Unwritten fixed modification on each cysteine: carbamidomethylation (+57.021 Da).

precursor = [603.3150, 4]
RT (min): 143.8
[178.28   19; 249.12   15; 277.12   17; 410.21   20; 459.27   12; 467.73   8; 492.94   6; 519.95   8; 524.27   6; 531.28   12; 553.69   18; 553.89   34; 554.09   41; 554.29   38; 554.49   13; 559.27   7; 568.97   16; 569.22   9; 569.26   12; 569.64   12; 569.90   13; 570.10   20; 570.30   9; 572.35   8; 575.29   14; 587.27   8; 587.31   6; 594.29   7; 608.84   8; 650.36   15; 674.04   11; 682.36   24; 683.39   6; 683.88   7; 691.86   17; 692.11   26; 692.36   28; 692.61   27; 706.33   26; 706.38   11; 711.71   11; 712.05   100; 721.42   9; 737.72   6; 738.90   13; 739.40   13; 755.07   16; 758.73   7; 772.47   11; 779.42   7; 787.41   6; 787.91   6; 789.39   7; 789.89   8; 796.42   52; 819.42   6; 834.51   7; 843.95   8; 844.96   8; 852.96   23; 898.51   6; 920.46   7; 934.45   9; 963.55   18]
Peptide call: ARFEAMLDLM(+15.99)QQLQALGHPPK
Estimated confidence: 90%
Mods: oxidation on M10 | Theoretical neutral mass: 2409.2297 Da | Backbone bonds with an ion: 6 of 20 | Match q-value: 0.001 | Order taken from the database: A1-A5, Q11-K21
Ion assignments: y_11++ at 608.84 | y_12++ at 682.36 | y_13++ at 738.90 | y_13+++ at 492.94 | y_14++ at 796.42 | y_14+++ at 531.28 | y_15++ at 852.96 | y_15+++ at 568.97 | b_5 at 575.29 | b_6 at 706.33 | b_7 at 819.42 | b_7++ at 410.21 | b_8 at 934.45 | b_8++ at 467.73 | b_9++ at 524.27 | y_12-CH4SO++ at 650.36 | y_14-H2O++ at 787.41 | y_15-H2O++ at 843.95 | y_13++ isotope at 739.40 | y_14-H2O++ isotope at 787.91

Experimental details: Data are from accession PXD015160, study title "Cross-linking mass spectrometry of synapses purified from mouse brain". Taxonomy: Mus musculus. The peptides result from digestion with trypsin. The peptide ions were fragmented by CID; the mass spectrometer was LTQ Orbitrap.